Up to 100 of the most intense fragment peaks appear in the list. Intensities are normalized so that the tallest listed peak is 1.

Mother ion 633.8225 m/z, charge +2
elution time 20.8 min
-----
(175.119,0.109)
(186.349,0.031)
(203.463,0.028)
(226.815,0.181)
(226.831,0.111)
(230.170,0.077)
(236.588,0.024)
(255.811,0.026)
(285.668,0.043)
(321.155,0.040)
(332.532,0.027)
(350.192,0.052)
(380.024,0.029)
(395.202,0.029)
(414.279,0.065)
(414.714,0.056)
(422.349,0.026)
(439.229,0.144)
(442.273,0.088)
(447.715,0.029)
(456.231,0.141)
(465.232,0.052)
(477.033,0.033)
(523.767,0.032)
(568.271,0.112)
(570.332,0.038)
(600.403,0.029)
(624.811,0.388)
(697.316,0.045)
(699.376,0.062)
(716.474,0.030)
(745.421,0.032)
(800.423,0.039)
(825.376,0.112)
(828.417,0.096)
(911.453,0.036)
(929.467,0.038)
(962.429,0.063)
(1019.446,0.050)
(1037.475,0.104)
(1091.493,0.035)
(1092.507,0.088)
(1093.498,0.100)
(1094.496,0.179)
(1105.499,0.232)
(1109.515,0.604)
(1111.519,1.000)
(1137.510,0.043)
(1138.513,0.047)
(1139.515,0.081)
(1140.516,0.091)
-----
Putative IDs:
#1 (tmtpro)-HQEETYR | confident
Modifications: a TMTpro tag on the N-terminus | Precursor mass error: -1.6 ppm | Matched intensity: 32% | Backbone bonds with an ion: 6 of 6 | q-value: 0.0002 | Neutral mass: 1265.630 Da
Annotation:
- y1+, 175.12
- y2-NH3+, 321.16
- a1+, 414.28
- b4++, 414.71
- y3+, 439.23
- b1+, 442.27
- b5-H2O++, 456.23
- b5++, 465.23
- y4+, 568.27
- b2+, 570.33
- p-H2O++, 624.81
- y5+, 697.32
- b3+, 699.38
- a4+, 800.42
- y6+, 825.38
- b4+, 828.42
- b5-H2O+, 911.45
- b5+, 929.47

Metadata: The proteins were cleaved with trypsin. Data acquired on Orbitrap Fusion Lumos.